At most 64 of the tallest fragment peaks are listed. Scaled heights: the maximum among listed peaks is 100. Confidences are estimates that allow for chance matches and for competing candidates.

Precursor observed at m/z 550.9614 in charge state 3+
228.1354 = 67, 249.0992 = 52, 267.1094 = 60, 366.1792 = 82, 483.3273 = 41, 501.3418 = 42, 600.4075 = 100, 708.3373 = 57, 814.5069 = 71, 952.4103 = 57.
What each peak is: 501.3418 [y4], 600.4075 [y5], 814.5069 [y7], 267.1094 [b2], 366.1792 [b3], 708.3373 [b6], 952.4103 [b8], 483.3273 [y4-H2O], 249.0992 [b2-H2O], 228.1354 [LN internal]
Peptide call: EHVLNDEDVVQIIK
P(correct): 99%
Runners-up: none found
Chemical formula: C72H119N19O25
Calculated mass: 1649.8625 Da
Error: -0.0 ppm
Intensity explained: 100%
Cleavages seen: 7 of 13
Source protein: GTP-binding protein 128up (BV898_08464, A0A1W0WQU8)
Protein positions: 351-364
Order taken from the database: E1-H2, L4-D6, Q11-K14

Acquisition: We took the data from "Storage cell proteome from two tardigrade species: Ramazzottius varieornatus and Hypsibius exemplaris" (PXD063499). Organisms in this study: Ramazzottius varieornatus and Hypsibius exemplaris. Conditions of this sample: material: storage cells; treatment: starved 48 h. The sample was digested using trypsin. MS2 spectra: HCD, acquired on Orbitrap Exploris 480.